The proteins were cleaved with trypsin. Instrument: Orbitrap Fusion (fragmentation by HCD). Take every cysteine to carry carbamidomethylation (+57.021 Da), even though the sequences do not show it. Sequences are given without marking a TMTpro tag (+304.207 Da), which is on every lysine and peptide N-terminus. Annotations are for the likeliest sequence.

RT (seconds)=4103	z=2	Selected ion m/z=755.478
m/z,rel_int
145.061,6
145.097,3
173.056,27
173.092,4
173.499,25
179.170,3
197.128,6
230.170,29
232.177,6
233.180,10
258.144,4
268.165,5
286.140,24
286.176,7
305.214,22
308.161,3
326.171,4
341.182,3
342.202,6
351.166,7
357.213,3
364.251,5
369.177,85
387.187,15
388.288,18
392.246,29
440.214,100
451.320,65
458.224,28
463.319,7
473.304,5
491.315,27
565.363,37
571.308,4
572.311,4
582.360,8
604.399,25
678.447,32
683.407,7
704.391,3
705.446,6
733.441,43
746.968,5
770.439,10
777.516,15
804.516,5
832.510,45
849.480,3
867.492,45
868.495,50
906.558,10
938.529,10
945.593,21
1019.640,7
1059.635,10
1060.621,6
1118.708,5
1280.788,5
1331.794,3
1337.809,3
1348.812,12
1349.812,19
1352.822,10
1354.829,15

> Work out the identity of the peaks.
451.320 is y1 | 565.363 is y2 | 678.447 is y3 | 777.516 is y4 | 906.558 is y5 | 1019.640 is y6 | 1118.708 is y7 | 392.246 is b1 | 491.315 is b2 | 604.399 is b3 | 733.441 is b4 | 832.510 is b5 | 945.593 is b6 | 1059.635 is b7 | 473.304 is b2-H2O | 364.251 is a1 | 463.319 is a2 | 705.446 is a4 | 804.516 is a5 | 746.968 is precursor-NH3^2 | 342.202 is int. VLE | 305.214 is cleaved tag

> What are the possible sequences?
SVLEVINK
Match confidence: 0.99

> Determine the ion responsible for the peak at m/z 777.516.
At m/z 777.516: y4, corresponding to the last 4 residues (VINK), charge 1+.

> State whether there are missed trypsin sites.
No missed cleavages.

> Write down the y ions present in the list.
y1, y2, y3, y4, y5, y6 and y7.